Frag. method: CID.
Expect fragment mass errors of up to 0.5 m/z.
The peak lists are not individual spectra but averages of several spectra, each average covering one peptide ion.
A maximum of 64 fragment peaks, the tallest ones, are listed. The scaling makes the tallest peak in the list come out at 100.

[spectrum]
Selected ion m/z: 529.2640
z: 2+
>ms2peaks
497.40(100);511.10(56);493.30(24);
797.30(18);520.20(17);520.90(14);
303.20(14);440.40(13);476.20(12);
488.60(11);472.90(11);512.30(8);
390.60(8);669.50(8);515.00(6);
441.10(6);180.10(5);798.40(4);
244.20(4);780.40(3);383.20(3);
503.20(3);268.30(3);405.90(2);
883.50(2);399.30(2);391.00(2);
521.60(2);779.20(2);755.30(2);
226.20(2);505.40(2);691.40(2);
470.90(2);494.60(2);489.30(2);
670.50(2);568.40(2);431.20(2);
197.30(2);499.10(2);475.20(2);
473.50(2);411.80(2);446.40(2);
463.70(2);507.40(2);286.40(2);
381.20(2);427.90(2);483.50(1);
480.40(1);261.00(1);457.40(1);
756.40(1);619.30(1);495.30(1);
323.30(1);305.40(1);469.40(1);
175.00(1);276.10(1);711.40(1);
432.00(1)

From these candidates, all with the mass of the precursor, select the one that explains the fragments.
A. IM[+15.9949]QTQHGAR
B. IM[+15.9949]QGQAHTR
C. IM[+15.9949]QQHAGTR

A (IM[+15.9949]QTQHGAR).

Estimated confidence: firm, 99%
Explained peaks: 303.20 y3, 399.30 y7(2+), 440.40 y4, 472.90 y8(2+), 520.20 precursor-H2O(2+), 669.50 y6, 670.50 y6 isotope, 755.30 b6, 756.40 b6 isotope, 780.40 y7-NH3, 797.30 y7, 798.40 y7 isotope, 883.50 b8